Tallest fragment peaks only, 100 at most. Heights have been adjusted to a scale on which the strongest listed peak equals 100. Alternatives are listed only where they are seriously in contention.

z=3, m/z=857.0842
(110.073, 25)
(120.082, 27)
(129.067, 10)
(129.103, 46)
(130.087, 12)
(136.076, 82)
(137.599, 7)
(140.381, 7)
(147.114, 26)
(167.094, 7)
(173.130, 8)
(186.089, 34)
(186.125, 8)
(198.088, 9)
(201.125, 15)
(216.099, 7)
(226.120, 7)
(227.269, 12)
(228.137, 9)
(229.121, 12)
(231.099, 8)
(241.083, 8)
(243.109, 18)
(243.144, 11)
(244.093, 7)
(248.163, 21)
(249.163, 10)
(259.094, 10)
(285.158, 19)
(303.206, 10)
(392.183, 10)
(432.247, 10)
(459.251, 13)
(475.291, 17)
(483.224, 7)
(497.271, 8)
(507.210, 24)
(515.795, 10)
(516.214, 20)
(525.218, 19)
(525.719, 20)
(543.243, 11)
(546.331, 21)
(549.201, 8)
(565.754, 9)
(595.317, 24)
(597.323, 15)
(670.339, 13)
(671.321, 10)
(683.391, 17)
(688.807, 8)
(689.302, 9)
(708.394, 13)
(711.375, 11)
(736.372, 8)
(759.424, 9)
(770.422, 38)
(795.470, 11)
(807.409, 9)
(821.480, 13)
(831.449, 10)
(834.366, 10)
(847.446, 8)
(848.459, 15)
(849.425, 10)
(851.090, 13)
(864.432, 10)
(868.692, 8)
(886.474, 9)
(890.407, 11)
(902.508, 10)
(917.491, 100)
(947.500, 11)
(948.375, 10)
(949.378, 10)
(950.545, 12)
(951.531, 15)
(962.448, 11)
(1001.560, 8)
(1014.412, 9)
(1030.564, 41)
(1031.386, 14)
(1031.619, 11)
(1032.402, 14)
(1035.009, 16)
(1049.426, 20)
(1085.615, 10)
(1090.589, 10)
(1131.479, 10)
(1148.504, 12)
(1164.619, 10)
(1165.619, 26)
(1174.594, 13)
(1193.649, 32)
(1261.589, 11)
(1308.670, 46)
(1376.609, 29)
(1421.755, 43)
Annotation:
110.073,imm. H
120.082,imm. F
129.103,y1-18
130.087,y1-17
136.076,imm. Y
147.114,y1
173.130,internal-TV-28
198.088,internal-NT-18
201.125,internal-TV
216.099,internal-NT
228.137,internal-QV
229.121,internal-LN[Deamidated]
231.099,a2
241.083,b2-18
244.093,internal-EN
248.163,y2
259.094,b2
392.183,internal-LN[Deamidated]Y
459.251,y8^2
475.291,y4
483.224,b4-18
515.795,y9^2
516.214,b9-18^2
525.218,b9^2
525.719,b9^2 iso1
546.331,y5
565.754,b10-18^2
597.323,y10^2
683.391,y6
688.807,b12^2
689.302,b12^2 iso1
711.375,y12^2
770.422,y7
851.090,precursor-18^3
917.491,y8
948.375,b8
949.378,b8 iso1
1030.564,y9
1032.402,b9-17
1035.009,y18^2
1049.426,b9
1131.479,b10-17
1148.504,b10
1193.649,y10
1261.589,b11
1308.670,y11
1376.609,b12
1421.755,y12
Peptide candidates:
- EENKSDMNTVLN[Deamidated]YIFSHAQVTK (0.99)
PTMs: deamidation on N12
Matched intensity: 62%
Cleavages seen: 15 of 21
Protein's organism: Homo sapiens

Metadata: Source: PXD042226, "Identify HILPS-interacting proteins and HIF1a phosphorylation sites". The sample material stems from Homo sapiens. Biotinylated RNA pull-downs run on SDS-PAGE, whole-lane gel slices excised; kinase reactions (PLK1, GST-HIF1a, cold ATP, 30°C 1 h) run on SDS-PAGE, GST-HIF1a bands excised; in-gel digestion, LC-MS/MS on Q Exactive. Recorded for this sample: material: RNA pull-down eluate; treatment: bait: biotinylated sense HILPS RNA. enzyme=trypsin. The peptide ions were fragmented by HCD; the mass spectrometer was Q Exactive.